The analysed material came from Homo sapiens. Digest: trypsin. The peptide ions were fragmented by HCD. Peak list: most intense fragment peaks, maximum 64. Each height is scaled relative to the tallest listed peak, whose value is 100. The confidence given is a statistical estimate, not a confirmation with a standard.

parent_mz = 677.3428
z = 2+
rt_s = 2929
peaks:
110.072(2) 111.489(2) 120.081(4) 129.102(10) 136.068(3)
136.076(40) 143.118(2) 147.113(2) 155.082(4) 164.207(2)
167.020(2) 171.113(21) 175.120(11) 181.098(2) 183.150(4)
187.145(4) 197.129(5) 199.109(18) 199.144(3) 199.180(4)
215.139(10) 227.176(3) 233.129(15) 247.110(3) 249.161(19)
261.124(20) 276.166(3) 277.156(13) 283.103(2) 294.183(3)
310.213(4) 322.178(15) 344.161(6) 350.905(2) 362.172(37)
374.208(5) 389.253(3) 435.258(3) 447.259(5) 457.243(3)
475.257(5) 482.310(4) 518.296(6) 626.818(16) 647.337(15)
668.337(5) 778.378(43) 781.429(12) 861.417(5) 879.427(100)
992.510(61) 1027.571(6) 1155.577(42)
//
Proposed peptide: TPYLTMEEITR (99%)
Error: +4.8 ppm | Protein: Protein THEMIS (THEMIS, Q8N1K5) | Location: 93-103 | Organism: Homo sapiens | Stretches of unproven order: none
Fragment ions:
136.076: imm Y
171.113: a2
175.120: y1
181.098: b2-H2O
187.145: int. LT-CO
197.129: int. LT-H2O
199.109: b2
215.139: int. LT
233.129: int. PY-CO
249.161: int. YL-CO
261.124: int. PY
276.166: y2
277.156: int. YL
344.161: b3-H2O
362.172: b3
374.208: int. PYL
389.253: y3
447.259: a4
457.243: b4-H2O
475.257: b4
518.296: y4
626.818: y10++
647.337: y5
668.337: precursor-H2O++
778.378: y6
861.417: y7-H2O
879.427: y7
992.510: y8
1155.577: y9